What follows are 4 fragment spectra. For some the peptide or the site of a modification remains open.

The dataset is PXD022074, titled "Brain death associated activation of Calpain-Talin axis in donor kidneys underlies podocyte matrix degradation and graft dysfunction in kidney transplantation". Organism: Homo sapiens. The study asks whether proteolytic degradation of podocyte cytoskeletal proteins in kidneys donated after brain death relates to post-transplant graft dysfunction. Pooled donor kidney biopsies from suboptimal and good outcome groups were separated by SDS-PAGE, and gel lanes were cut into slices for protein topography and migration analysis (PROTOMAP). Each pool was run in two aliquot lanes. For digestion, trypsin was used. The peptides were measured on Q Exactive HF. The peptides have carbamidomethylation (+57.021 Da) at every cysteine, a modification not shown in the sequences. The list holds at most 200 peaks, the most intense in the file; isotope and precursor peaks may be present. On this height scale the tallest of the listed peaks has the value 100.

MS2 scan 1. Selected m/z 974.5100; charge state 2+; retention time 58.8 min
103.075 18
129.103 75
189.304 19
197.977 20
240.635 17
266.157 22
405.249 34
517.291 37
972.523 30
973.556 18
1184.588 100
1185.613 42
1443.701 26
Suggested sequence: LKYVMQPDGIAVDWVGR selected as M+1
Confidence: strong, 90%
Backbone bonds with an ion: 4 of 16
From protein: Low-density lipoprotein receptor-related protein 2 (LRP2, P98164)
Observed mass: 1947.005 Da (M+1 peak)
Identified fragments:
b3 405.249
y4 517.291
y9 972.523
y13 1443.701

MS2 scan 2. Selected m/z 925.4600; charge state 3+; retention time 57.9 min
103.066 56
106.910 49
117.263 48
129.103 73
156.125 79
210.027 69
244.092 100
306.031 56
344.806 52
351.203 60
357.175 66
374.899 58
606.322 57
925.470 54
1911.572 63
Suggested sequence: GGELVYTDSEARDVFEKATVSAPFGK selected as M+1
Confidence: weak, 60%
Other contenders: anything else, weak, 40%
Observed mass: 2773.358 Da (M+1 peak)
Identified fragments:
y1-H2O 129.103
b3 244.092
y3 351.203
b4 357.175
y6 606.322

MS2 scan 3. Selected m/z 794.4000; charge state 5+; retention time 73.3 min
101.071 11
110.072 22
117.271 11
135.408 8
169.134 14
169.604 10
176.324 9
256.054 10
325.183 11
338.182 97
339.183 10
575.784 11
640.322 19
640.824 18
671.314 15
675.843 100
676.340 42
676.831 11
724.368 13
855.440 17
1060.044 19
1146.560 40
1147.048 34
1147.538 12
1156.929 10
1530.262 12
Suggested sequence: SIHLSDERNLNAPVQPFEDPEHMKNVIALAFDYR selected as M+2
Confidence: weak, 55%
Other contenders: anything else, weak, 45%
Observed mass: 3966.964 Da (M+2 peak)
Identified fragments:
Imm-Q 101.071
Imm-H 110.072
b3 338.182
b3 M+1 339.183
b11^2+ 640.322
b11^2+ M+1 640.824
y5 671.314
b12^2+ 675.843
b12^2+ M+1 676.340
b13^2+ 724.368
y7 855.440
y19^2+ 1146.560

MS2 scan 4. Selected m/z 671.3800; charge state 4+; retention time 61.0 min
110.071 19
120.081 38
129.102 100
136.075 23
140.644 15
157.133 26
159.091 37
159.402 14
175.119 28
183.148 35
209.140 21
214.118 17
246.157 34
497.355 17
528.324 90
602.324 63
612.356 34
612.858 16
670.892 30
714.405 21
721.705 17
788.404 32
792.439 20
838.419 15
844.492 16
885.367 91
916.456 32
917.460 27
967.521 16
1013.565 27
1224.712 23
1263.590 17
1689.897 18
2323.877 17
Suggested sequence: KTLIANDGTALGVGFPIGITVDPARGK selected as M+1
Confidence: weak, 55%
Other contenders: anything else, weak, 45%
Observed mass: 2681.491 Da (M+1 peak)
Identified fragments:
Imm-F 120.081
y1-H2O 129.102
int GVG 214.118
y5 528.324
y12^2+ 612.356
y12^2+ M+1 612.858
y14^2+ 714.405
y16^2+ 792.439
b10-H2O 967.521
y10 1013.565